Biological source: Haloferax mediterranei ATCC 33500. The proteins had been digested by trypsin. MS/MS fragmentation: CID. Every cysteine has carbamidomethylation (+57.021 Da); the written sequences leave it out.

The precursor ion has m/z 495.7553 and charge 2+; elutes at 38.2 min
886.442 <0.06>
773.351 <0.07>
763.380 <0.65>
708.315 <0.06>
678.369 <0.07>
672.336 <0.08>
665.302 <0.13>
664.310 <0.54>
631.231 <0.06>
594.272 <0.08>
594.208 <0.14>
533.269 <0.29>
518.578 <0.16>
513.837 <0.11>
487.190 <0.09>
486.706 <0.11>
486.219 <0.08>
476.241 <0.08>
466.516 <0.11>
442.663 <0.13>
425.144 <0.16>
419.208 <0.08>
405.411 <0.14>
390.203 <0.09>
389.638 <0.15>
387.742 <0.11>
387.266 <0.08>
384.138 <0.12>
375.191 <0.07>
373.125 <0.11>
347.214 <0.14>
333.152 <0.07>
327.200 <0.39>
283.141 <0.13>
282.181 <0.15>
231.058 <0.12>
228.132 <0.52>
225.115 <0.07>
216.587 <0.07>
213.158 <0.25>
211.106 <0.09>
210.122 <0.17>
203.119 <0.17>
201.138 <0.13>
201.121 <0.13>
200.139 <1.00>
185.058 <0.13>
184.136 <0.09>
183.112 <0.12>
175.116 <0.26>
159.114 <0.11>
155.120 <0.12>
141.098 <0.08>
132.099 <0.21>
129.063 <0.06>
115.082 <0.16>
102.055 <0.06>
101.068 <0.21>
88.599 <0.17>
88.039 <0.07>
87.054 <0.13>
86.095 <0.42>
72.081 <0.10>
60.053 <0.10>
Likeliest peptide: NLVMGSVDR
Conf.: 99%
Modifications: none | Molecular formula: C40H71N13O14S | Monoisotopic mass: 989.4964 Da | Error: -0.4 ppm | Share of listed intensity explained: 48% | Bond coverage: 5 of 8 | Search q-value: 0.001 | Organism: Haloferax mediterranei
What each peak is: {"72.081": "immonium V", "86.095": "immonium L/I", "87.054": "a(1)", "88.039": "immonium D", "175.116": "y(1)", "200.139": "a(2)", "210.122": "b(2)-H2O", "211.106": "b(2)-NH3", "213.158": "int(LV)", "228.132": "b(2)", "327.200": "b(3)", "476.241": "y(4)", "533.269": "y(5)", "664.310": "y(6)", "763.380": "y(7)"}